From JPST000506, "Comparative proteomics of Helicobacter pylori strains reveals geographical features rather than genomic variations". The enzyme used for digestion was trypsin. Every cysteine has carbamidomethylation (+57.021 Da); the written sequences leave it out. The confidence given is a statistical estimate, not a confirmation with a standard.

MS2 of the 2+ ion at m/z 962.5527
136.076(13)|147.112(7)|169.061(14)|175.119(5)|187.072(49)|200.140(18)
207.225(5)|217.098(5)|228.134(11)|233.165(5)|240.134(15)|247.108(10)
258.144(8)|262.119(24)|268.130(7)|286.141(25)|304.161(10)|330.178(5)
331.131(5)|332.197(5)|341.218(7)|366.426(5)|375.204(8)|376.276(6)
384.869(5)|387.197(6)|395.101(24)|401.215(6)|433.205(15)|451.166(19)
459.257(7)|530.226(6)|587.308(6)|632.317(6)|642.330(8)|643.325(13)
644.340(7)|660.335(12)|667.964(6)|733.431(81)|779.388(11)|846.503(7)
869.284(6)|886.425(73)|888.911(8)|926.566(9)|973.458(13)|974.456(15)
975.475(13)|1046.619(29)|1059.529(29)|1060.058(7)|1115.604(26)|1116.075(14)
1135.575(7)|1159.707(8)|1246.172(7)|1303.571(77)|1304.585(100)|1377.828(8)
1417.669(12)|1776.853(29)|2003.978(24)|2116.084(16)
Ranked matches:
1. LFGTQFALSLIPLGGYVK - probable, 90%
Modified residues: none | Calculated monoisotopic mass: 1923.0870 Da | Mass error: +2.0 ppm | Share of listed intensity explained: 16% | Backbone bonds with an ion: 6 of 17 | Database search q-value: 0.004 | Neutral mass: 1923.091 Da | Residues the ladder does not order: L1-Q5, F6-A7, S9-L10, P12-V17
What each peak is:
ion	m/z
imm Y	136.076
y1	147.112
a2	233.165
b4-H2O	401.215
y7	733.431
y8	846.503
y10	1046.619
y11	1159.707
y13	1377.828